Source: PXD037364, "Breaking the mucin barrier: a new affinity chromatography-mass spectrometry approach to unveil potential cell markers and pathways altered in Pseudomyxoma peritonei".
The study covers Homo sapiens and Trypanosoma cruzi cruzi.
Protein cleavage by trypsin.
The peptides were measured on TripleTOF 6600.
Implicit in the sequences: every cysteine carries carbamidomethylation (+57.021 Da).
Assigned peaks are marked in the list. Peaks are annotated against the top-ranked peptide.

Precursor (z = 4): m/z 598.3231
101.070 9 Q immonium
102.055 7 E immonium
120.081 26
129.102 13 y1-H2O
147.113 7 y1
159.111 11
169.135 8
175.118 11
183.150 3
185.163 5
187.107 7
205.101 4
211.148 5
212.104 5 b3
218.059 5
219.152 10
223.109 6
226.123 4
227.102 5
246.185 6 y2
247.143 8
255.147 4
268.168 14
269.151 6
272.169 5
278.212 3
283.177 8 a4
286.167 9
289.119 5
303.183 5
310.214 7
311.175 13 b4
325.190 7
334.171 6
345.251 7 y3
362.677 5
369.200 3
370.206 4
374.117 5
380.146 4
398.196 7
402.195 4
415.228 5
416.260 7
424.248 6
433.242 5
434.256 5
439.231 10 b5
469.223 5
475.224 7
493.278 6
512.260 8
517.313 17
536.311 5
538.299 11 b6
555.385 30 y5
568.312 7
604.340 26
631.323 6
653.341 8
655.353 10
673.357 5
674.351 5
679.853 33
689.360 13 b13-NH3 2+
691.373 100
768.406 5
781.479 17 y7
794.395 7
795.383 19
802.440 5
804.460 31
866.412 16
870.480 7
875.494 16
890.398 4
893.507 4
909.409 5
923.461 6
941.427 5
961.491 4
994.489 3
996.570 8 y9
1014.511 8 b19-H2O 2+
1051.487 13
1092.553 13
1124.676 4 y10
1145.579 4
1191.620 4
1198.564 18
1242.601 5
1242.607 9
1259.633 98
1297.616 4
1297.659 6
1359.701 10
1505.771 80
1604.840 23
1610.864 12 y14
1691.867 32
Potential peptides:
1. GGPVQVLEDEELKSQPEPLVVK (90%)
Modified residues: none
Elemental formula: C106H176N26O36
Calculated monoisotopic mass: 2389.2741 Da
Precursor mass error: -4.5 ppm
Bonds covered: 12 of 21
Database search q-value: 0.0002
Protein: Methanethiol oxidase (SELENBP1, Q13228)
Position in protein: 358-379
Order taken from the database: G1-P3, L7-E8, D9-L12, S14-Q15, P16-E17, P18-L19